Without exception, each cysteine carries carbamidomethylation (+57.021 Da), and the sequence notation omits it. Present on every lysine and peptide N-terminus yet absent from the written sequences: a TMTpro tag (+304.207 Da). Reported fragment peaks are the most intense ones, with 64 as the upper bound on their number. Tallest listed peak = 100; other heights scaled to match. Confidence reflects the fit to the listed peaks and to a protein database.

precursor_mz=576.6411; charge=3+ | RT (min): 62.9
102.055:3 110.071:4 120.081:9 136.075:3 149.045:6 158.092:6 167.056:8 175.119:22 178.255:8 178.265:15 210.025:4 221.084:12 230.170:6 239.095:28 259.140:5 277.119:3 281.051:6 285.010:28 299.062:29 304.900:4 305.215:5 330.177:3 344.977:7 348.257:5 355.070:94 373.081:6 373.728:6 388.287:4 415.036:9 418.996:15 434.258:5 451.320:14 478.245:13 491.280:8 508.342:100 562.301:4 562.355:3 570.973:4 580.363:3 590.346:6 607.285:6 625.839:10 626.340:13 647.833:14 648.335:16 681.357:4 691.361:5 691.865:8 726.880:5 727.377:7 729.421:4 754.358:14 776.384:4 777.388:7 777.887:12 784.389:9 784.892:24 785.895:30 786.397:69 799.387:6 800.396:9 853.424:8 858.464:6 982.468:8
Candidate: EGVREVFEMATR (firm)
Molecular formula: C68[13C]7H123N19[15N]2O23S | Precursor mass error: +1.0 ppm | Cleavages seen: 11 of 11 | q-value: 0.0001 | From protein: Rho-related GTP-binding protein RhoC (Rhoc, Q62159) | Taxon: Mus musculus | Precursor neutral mass: 1726.901 Da | Order not shown by the fragments: none
Ions assigned: {"y1": 175.119, "y11 2+ M+1": 648.335, "y11 2+": 647.833, "y6": 754.358, "y4": 478.245, "b8 2+ M+1": 626.340, "b8 2+": 625.839, "imm(F)": 120.081, "b9 2+ M+1": 691.865, "y8": 982.468, "y7": 853.424, "b2": 491.280, "b10 2+ M+1": 727.377, "b5-NH3": 858.464, "b4 2+": 373.728, "y5": 607.285, "y1-NH3": 158.092, "b3": 590.346, "b1": 434.258, "b9 2+": 691.361, "b10 2+": 726.880, "intact tag": 305.215, "y2-NH3": 259.140, "b4-NH3": 729.421, "a3": 562.355, "y3-NH3": 330.177, "imm(E)": 102.055}

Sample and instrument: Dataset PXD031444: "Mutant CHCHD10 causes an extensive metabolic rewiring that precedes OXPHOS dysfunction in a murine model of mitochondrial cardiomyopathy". This sample is of Mus musculus origin. Experimental condition: material: heart. Proteins were subjected to digestion with trypsin. Acquisition details: instrument Orbitrap Fusion Lumos, fragmentation HCD.